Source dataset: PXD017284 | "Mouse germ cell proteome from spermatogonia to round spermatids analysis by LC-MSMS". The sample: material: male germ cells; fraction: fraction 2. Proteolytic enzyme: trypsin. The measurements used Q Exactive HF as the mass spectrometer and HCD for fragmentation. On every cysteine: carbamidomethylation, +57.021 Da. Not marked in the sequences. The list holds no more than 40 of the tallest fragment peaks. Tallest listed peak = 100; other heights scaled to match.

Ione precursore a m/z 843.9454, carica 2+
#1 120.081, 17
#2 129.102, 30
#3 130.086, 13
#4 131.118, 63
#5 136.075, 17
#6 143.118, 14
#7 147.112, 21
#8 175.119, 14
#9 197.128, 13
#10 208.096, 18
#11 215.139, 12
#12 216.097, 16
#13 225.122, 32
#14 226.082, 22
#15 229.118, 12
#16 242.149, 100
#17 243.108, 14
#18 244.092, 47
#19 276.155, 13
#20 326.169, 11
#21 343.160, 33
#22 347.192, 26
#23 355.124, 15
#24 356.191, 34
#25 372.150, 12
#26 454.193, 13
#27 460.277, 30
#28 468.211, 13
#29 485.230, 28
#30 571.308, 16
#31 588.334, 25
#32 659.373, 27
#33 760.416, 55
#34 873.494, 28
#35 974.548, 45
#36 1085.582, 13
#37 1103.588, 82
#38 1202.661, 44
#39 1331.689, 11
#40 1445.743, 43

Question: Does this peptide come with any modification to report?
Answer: No modifications to list.

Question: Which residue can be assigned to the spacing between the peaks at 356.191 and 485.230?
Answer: The spacing comes out at 129.039. That corresponds to glutamate (E), residue mass 129.043.

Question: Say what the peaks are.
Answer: 147.112 -> y1 | 276.155 -> y2 | 347.192 -> y3 | 460.277 -> y4 | 588.334 -> y5 | 659.373 -> y6 | 760.416 -> y7 | 873.494 -> y8 | 974.548 -> y9 | 1103.588 -> y10 | 1202.661 -> y11 | 1331.689 -> y12 | 1445.743 -> y13 | 242.149 -> b2 | 356.191 -> b3 | 485.230 -> b4 | 129.102 -> y1-H2O | 130.086 -> y1-NH3 | 571.308 -> y5-NH3 | 1085.582 -> y10-H2O | 225.122 -> b2-NH3 | 468.211 -> b4-NH3 | 197.128 -> internal-TL-H2O | 215.139 -> internal-TL | 216.097 -> internal-NE-CO | 226.082 -> internal-NE-H2O | 229.118 -> internal-EV | 243.108 -> internal-QN | 244.092 -> internal-NE | 343.160 -> internal-NEV | 372.150 -> internal-QNE

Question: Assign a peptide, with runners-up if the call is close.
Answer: LQNEVETLTAQLAEK 99%

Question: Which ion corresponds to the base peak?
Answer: The ion observed at m/z 242.149 is b2. It represents the first 2 residues (LQ), charge 1+.

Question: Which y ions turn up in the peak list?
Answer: y1, y2, y3, y4, y5, y6, y7, y8, y9, y10, y11, y12 and y13.

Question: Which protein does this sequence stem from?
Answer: Kinesin-like protein KIF20B (Kif20b, Q80WE4), residues 1451 to 1465.